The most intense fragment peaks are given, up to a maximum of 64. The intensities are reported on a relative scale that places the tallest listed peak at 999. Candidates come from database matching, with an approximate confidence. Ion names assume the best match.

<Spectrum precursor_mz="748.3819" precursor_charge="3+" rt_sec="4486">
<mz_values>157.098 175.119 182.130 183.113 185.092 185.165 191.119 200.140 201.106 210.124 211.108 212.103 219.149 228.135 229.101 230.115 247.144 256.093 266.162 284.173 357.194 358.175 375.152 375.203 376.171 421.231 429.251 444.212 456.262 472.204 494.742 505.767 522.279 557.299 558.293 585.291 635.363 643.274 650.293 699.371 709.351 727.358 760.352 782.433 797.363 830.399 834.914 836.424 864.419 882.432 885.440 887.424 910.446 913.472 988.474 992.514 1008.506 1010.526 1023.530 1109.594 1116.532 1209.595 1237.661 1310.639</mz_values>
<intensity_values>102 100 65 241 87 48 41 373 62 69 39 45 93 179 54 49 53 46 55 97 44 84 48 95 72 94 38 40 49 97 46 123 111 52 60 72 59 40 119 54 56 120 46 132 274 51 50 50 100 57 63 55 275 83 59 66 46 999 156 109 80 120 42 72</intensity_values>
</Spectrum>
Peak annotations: 200.140 (a2), 201.106 (internal PM-CO), 210.124 (b2-H2O), 211.108 (b2-NH3), 212.103 (internal TQ-H2O), 219.149 (internal VF-CO), 228.135 (b2), 229.101 (internal PM), 230.115 (internal TQ), 247.144 (internal VF), 266.162 (y2-H2O), 284.173 (y2), 357.194 (b3-H2O), 358.175 (b3-NH3), 375.152 (internal TSAD), 375.203 (b3), 376.171 (internal PMF), 421.231 (y3), 456.262 (b4-H2O), 505.767 (y8(2+)), 522.279 (y4), 558.293 (b5-NH3), 635.363 (y5), 727.358 (internal PMFITH), 782.433 (y6), 830.399 (b8-H2O), 834.914 (y15(2+)), 885.440 (y16(2+)), 887.424 (b9-H2O), 913.472 (y7), 988.474 (b10-H2O), 992.514 (y8-H2O), 1008.506 (y18(2+)), 1010.526 (y8), 1109.594 (y9), 1116.532 (b11-H2O), 1237.661 (y10)
Leading candidate: QVFVTSADGTQVPMFITHHK
Estimated probability: 0.99
Mods: none; Chemical formula: C101H155N27O29S; Share of listed intensity explained: 61%; Cleavages seen: 13 of 19; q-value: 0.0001; Measured neutral mass: 2242.124 Da
Another precursor seems to contribute: SPTGEIIFGGETMR [z=2] - 175.119 (y1), 185.092 (b2), 472.204 (b5), 585.291 (b6), 650.293 (y6), 797.363 (y7), 910.446 (y8), 1023.530 (y9), 1209.595 (y11), 1310.639 (y12)

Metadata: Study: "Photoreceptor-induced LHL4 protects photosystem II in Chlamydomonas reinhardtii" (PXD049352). The origin of the sample is Chlamydomonas reinhardtii. Proteins were subjected to digestion with trypsin. Data acquired on Orbitrap Exploris 480.